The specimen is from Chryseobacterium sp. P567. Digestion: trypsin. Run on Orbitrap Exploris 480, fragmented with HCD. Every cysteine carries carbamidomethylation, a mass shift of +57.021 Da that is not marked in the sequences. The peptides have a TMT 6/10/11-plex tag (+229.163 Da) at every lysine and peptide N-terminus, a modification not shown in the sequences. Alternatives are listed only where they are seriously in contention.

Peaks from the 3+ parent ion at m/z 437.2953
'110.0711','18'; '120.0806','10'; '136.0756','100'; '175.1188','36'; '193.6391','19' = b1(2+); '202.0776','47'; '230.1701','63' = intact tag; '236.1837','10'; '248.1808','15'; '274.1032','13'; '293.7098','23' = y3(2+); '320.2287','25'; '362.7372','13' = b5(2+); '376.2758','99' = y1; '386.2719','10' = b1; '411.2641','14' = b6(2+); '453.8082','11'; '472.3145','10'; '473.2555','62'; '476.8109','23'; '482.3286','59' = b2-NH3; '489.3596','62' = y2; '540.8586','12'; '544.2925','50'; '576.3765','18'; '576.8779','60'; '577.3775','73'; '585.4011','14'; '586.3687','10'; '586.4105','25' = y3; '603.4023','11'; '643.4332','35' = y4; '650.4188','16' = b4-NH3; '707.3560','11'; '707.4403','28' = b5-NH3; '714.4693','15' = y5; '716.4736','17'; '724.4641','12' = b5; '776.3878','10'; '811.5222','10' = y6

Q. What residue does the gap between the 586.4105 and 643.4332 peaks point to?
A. Peak-to-peak difference 57.0227; matches glycine (G), residue mass 57.0215.

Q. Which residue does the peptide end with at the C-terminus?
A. That is lysine (K).

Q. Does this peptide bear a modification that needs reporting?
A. None to report.

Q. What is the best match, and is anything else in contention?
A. {"RIPAGPLK": "99%"}

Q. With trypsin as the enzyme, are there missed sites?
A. It contains 1, located after R1.

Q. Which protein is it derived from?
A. succinate dehydrogenase (EU348_02085, A0A411DI48, Chryseobacterium indologenes), residues 7 to 14.